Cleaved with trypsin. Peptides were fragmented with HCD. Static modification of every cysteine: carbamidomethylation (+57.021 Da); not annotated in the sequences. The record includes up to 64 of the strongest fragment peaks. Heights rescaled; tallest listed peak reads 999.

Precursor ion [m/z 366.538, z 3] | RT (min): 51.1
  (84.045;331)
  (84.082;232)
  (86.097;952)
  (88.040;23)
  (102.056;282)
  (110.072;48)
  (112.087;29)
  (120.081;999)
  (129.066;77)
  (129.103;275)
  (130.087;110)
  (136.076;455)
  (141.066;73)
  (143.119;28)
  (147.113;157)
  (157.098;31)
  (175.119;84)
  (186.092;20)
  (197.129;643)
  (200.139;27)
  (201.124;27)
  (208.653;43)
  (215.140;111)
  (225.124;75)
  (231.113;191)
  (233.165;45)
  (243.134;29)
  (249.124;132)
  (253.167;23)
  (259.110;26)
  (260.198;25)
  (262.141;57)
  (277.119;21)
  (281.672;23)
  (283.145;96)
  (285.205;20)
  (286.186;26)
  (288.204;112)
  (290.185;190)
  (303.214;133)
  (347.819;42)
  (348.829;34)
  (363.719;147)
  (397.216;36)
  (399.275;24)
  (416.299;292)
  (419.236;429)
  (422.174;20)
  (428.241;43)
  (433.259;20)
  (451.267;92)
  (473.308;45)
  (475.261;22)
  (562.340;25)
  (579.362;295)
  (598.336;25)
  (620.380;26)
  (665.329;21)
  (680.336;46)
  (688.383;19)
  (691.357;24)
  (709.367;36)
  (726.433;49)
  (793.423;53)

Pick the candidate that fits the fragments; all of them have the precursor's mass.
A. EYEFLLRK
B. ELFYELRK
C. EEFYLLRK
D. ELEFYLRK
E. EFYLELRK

ELEFYLRK, option D.

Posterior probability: 99%
Fragment ions: immonium E-H2O = 84.05, immonium K-NH3 = 84.08, immonium L/I = 86.10, a1+ = 102.06, immonium R-NH3 = 112.09, immonium F = 120.08, y1-H2O+ = 129.10, y1-NH3+ = 130.09, immonium Y = 136.08, y1+ = 147.11, y3-NH3++ = 200.14, y3++ = 208.65, a2+ = 215.14, b2-H2O+ = 225.12, b2+ = 243.13, internal EF-CO = 249.12, internal EF-H2O = 259.11, internal EF = 277.12, y4-NH3++ = 281.67, y2-H2O+ = 285.21, y2-NH3+ = 286.19, y4++ = 290.19, y2+ = 303.21, y5++ = 363.72, y3-NH3+ = 399.28, y3+ = 416.30, y6-H2O++ = 419.24, y6++ = 428.24, internal YLR = 433.26, y4-NH3+ = 562.34, y4+ = 579.36, y5+ = 726.43